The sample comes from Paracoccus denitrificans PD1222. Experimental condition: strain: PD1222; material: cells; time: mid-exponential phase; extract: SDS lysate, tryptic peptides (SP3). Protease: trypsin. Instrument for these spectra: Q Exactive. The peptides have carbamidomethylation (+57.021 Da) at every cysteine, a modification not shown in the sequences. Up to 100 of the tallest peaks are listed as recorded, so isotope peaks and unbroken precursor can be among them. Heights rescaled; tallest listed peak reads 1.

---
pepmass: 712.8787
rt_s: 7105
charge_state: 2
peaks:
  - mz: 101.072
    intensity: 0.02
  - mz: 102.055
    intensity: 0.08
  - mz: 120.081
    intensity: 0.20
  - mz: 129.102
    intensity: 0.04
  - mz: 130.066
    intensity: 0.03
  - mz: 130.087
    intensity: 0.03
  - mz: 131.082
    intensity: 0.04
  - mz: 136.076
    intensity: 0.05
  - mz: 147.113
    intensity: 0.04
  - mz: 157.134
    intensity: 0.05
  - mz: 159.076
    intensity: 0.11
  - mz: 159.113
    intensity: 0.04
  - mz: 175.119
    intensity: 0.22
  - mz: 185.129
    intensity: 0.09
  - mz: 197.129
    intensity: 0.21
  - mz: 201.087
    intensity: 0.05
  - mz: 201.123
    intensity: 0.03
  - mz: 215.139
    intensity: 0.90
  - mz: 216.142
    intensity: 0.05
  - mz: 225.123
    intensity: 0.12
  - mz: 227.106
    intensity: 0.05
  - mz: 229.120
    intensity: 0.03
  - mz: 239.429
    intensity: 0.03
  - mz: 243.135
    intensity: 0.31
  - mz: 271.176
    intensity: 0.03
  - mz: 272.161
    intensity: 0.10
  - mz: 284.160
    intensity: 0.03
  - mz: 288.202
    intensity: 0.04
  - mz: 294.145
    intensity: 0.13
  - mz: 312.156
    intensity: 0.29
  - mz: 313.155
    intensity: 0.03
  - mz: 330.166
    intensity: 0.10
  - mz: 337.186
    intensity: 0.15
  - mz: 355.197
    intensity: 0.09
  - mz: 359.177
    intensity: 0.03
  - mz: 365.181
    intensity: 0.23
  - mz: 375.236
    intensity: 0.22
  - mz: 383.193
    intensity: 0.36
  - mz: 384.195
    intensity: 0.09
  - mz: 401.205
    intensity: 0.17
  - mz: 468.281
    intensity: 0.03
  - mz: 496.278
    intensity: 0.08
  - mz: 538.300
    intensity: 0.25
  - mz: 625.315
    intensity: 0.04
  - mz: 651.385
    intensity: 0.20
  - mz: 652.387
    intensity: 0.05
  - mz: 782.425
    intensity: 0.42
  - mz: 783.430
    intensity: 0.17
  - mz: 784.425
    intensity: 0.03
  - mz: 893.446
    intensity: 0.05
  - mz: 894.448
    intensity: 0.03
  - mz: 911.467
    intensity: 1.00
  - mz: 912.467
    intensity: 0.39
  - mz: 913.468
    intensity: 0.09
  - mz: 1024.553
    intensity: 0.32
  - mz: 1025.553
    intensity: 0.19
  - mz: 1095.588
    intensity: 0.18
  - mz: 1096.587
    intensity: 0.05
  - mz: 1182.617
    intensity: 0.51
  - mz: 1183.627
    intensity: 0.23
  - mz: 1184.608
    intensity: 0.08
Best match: ELSAIEMLYSLR
Estimated probability: 99%
Also possible: none close
Modified residues: none
Calculated mass: 1423.7381 Da
Share of listed intensity explained: 82%
Bonds covered: 10 of 11
Protein's organism: Paracoccus denitrificans
Precursor neutral mass: 1423.743 Da
Labelled peaks:
y7: 911.467
a2: 215.139
y10: 1182.617
y6: 782.425
y7 13C: 912.467
b4-18: 383.193
y8: 1024.553
b2: 243.135
b3-18: 312.156
y4: 538.300
y10 13C: 1183.627
y3: 375.236
y1: 175.119
y5: 651.385
y8 13C: 1025.553
y9: 1095.588
y6 13C: 783.430
b4: 401.205
b2-18: 225.123
internal-SA: 159.076
b3: 330.166
internal-LSA: 272.161
b4-18 13C: 384.195
internal-AI: 185.129
y7 13C2: 913.468
b5-18: 496.278
a1: 102.055
y5 13C: 652.387
immonium Y: 136.076
internal-AI-28: 157.134
y9 13C: 1096.587
a2 13C: 216.142
b6-18: 625.315
internal-SA-28: 131.082
y2: 288.202
internal-LS: 201.123
y2-17: 271.176